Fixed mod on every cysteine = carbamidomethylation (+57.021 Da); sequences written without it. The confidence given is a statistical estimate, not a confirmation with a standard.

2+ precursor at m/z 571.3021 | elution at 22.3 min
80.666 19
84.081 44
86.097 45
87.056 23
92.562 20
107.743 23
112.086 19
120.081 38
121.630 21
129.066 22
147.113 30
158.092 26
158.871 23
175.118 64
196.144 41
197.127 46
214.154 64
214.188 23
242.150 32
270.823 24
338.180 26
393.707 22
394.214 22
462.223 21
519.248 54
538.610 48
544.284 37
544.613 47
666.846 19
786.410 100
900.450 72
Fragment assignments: L/I immonium 86.097, N immonium 87.056, R-NH3 immonium 112.086, y1-NH3 158.092, y1 175.118, a2 214.154, b2 242.150, b3-H2O 338.180, y8^2 393.707, y4 462.223, y5 519.248, y8 786.410, y9 900.450
Plausible peptides:
  QINPGIGTGER	very high, 99%
Mods: none
Elemental formula: C47H80N16O17
Theoretical neutral mass: 1140.5887 Da
Intensity explained: 51%
Backbone bonds with an ion: 5 of 10
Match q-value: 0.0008
Protein match: Dienelactone hydrolase (ASPBRDRAFT_70467, A0A1L9UYX7)
Organism: Aspergillus brasiliensis
Order taken from the database: Q1-I2, P4-I6, T8-E10

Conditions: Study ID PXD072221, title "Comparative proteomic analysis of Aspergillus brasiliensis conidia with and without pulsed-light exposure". The sample derives from Aspergillus brasiliensis CBS 101740. Sample details: strain: CBS 101740; material: conidia; treatment: untreated control; dose: 0 J/cm2. For digestion, trypsin was used. For these measurements the instrument was Q Exactive HF.